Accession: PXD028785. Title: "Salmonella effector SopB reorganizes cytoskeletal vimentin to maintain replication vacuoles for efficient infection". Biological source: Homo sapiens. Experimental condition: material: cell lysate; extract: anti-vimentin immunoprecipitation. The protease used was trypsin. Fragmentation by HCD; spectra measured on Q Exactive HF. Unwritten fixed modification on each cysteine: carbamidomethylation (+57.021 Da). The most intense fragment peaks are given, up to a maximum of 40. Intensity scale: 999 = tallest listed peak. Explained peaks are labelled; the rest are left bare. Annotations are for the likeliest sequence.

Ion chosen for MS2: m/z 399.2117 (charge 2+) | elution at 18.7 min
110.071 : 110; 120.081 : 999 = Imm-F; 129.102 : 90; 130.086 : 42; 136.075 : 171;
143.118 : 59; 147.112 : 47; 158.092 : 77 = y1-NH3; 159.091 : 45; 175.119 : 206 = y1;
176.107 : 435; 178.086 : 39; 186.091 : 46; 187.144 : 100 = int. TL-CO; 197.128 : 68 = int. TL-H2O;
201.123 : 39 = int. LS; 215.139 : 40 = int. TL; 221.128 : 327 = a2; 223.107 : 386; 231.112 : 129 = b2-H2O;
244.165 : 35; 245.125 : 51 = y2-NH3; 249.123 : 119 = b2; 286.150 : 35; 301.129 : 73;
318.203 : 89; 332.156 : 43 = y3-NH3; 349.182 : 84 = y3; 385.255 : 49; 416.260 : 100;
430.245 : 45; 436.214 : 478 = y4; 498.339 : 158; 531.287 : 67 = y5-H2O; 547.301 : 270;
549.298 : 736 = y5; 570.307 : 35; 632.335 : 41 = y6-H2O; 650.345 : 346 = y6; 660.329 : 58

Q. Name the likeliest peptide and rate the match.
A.
1. FTLSSSR (prob. 99%)

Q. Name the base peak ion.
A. Assignment for m/z 120.081: Imm-F, i.e. the immonium ion of phenylalanine.

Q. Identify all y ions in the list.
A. y1, y3, y4, y5 and y6.